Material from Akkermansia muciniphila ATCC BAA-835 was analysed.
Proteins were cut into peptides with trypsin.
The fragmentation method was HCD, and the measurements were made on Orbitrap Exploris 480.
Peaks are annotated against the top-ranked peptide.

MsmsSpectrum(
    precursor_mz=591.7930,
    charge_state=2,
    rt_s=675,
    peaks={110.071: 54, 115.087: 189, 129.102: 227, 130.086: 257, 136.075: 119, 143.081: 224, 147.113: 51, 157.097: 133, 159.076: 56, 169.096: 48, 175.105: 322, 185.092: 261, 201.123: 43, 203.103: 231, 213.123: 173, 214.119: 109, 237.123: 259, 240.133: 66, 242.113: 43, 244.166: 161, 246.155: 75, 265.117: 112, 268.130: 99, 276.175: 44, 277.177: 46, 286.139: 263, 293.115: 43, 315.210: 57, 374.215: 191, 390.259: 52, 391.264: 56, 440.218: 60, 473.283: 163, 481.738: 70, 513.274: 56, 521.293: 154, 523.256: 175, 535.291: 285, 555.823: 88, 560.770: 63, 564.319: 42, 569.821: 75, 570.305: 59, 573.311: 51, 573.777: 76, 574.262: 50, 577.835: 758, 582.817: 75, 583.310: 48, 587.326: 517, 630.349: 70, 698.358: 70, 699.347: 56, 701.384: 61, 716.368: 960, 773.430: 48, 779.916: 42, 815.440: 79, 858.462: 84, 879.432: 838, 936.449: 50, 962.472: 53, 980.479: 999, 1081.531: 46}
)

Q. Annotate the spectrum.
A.
136.075 → Imm-Y
175.105 → a2
185.092 → b2-H2O
203.103 → b2
214.119 → internal NV
237.123 → internal TY-CO
246.155 → y2
265.117 → internal TY
286.139 → b3-H2O
293.115 → internal YE
374.215 → y3
440.218 → y7^2
473.283 → y4
481.738 → y8-H2O^2
570.305 → y5-NH3
587.326 → y5
698.358 → y6-H2O
699.347 → y6-NH3
716.368 → y6
879.432 → y7
962.472 → y8-H2O
980.479 → y8
1081.531 → y9

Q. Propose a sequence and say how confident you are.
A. TTTYENVQAR - 0.99

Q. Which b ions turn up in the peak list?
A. b2.

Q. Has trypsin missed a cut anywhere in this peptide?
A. There are none.

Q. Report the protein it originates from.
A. Glutamine-dependent NAD(+) synthetase (nadE, B2UPI0), residues 439 to 448.